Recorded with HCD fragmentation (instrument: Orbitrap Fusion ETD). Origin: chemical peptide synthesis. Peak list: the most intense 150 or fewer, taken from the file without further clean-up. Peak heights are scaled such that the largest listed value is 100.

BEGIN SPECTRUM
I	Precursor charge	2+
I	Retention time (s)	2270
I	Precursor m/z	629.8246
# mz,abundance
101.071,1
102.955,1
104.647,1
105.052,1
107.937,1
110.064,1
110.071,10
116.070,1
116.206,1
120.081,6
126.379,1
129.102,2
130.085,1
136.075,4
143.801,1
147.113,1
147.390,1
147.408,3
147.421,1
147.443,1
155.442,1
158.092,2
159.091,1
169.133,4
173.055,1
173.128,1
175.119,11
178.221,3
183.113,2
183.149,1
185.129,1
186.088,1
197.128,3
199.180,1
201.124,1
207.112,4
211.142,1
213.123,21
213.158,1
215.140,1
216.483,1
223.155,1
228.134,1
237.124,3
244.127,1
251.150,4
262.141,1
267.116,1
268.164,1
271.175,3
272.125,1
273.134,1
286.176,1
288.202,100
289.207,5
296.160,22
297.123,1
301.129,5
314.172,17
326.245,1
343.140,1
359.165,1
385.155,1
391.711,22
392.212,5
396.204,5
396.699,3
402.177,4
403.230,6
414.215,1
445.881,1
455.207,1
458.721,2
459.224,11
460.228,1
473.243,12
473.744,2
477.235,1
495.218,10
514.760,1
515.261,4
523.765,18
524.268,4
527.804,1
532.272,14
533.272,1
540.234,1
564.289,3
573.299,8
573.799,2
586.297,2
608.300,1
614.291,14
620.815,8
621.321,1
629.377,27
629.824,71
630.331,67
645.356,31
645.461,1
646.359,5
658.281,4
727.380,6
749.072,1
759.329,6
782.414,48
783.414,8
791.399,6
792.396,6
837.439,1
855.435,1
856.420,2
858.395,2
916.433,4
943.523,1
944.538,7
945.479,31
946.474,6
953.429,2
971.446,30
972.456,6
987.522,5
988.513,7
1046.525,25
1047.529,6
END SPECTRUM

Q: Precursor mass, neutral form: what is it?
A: From (m/z − 1.00728) × 2 we get 1257.635 Da.

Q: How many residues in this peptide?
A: The peptide is 10 residues long.

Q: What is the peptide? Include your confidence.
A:
#1 [Acetyl]-AVTYHLEDLR - 0.85
#2 another sequence or form - 0.15

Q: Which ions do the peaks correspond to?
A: 288.202 is y2 | 629.824 is precursor²⁺ | 630.331 is precursor²⁺ iso1 | 782.414 is y6 | 645.356 is y5 | 945.479 is y7 | 971.446 is b8 | 1046.525 is y8 | 296.160 is b3-H2O | 391.711 is y6²⁺ | 213.123 is b2 | 523.765 is y8²⁺ | 314.172 is b3 | 532.272 is y4 | 614.291 is b5 | 473.243 is y7²⁺ | 459.224 is b4-H2O | 175.119 is y1 | 495.218 is internal HLED | 110.071 is imm(H) | 573.299 is y9²⁺ | 620.815 is precursor-H2O²⁺ | 783.414 is y6 iso1 | 1047.529 is y8 iso1 | 403.230 is y3 | 972.456 is b8 iso1 | 727.380 is b6 | 946.474 is y7 iso1 | 289.207 is y2 iso1 | 301.129 is internal YH | 392.212 is y6²⁺ iso1 | 646.359 is y5 iso1 | 402.177 is internal TYH | 136.075 is imm(Y) | 524.268 is y8²⁺ iso1 | 251.150 is internal HL | 515.261 is internal TYHL | 271.175 is y2-NH3 | 856.420 is b7 | 158.092 is y1-NH3 | 573.799 is y9²⁺ iso1 | 473.744 is y7²⁺ iso1 | 586.297 is a5 | 183.113 is internal VT-H2O | 953.429 is b8-H2O | 286.176 is a3 | 477.235 is b4 | 185.129 is a2 | 201.124 is internal VT | 223.155 is internal HL-CO | 514.760 is y8-H2O²⁺ | 460.228 is b4-H2O iso1 | 273.134 is internal YH-CO | 533.272 is y4 iso1 | 621.321 is precursor-H2O²⁺ iso1 | 414.215 is internal YHL | 173.128 is internal VT-CO

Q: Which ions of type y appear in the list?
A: y1, y2, y3, y4, y5, y6, y7, y8 and y9.